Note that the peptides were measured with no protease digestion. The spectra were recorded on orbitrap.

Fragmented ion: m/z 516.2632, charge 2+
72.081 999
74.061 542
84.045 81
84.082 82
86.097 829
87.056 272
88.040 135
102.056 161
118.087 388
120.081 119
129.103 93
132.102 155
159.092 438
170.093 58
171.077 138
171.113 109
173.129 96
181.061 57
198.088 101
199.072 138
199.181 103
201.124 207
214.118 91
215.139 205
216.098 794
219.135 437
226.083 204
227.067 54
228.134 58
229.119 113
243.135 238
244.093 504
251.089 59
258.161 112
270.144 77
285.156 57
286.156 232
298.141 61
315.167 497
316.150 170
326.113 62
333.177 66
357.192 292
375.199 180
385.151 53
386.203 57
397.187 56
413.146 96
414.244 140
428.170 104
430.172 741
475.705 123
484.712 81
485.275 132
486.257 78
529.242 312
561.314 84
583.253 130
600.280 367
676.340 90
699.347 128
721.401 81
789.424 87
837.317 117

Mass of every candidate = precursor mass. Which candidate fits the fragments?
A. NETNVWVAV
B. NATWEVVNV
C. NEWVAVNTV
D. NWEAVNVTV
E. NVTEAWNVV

C, which is NEWVAVNTV. A count of matched b and y ions gives 2 for A, 1 for B, 8 for C, 4 for D and 3 for E.

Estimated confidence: firm
Peak labels: imm. V 72.081, imm. T 74.061, imm. E-H2O 84.045, a1 87.056, imm. E 102.056, y1 118.087, imm. W 159.092, internal VA 171.113, y2-H2O 201.124, internal VN 214.118, a2 216.098, y2 219.135, b2-H2O 226.083, b2-NH3 227.067, b2 244.093, internal WV-CO 258.161, internal AVN 285.156, internal WV 286.156, y3-H2O 315.167, y3-NH3 316.150, y3 333.177, internal WVA 357.192, internal AVNT 386.203, b3-NH3 413.146, b3 430.172, y5-H2O 485.275, y5-NH3 486.257, b4 529.242, b5-NH3 583.253, b5 600.280, b6 699.347